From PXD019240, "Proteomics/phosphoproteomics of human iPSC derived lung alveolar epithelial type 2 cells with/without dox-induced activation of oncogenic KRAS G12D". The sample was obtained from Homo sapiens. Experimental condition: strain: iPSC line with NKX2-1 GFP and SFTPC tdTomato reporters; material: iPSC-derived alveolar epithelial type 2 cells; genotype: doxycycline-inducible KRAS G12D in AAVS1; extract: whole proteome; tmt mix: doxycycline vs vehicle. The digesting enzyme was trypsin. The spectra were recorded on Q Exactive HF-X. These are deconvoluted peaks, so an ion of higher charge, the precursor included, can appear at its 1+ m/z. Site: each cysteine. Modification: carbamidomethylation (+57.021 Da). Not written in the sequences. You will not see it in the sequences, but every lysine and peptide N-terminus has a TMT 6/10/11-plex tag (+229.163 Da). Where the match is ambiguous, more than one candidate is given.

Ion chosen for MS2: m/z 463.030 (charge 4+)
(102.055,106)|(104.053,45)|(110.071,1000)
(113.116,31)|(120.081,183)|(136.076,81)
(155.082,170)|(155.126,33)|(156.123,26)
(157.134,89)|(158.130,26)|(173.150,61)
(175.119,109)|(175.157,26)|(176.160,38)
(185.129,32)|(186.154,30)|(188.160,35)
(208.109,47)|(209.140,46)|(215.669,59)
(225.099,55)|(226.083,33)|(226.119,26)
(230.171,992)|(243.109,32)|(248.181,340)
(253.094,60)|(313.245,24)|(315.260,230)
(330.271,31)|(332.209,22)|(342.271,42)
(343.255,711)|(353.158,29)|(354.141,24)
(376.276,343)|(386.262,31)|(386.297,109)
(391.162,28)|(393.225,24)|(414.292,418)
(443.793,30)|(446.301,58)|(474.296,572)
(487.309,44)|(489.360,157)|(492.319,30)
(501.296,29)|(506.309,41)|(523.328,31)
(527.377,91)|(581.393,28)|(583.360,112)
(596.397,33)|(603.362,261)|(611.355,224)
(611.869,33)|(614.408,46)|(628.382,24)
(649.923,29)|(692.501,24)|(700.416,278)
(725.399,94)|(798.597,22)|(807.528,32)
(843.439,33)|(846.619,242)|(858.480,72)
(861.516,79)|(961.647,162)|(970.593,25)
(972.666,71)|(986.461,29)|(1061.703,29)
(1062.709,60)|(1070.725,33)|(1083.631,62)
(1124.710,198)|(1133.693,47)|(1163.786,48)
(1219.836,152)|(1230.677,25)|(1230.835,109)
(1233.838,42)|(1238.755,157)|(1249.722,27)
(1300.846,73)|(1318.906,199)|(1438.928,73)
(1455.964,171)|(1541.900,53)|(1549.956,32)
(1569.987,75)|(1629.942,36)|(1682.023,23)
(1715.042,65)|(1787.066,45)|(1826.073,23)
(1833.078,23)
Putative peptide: IMHNYDKLK - 0.99
Mods: only the fixed ones | Matched intensity: 50% | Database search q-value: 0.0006 | Protein: Phosphatidylinositol 3-kinase regulatory subunit alpha (PIK3R1, P27986) | Residues: 524-532 | Protein's organism: Homo sapiens | Residues the ladder does not order: none
Assigned peaks: immonium H 110.071, whole tag 230.171, b1 343.255, b2 474.296, y1 376.276, y3 846.619, a1 315.260, b3 611.355, y5 1124.710, y4 961.647, y6 1238.755, y2 489.360, a3 583.360, b4 725.399, immonium Y 136.076, a2 446.301, immonium M 104.053, b6-NH3 986.461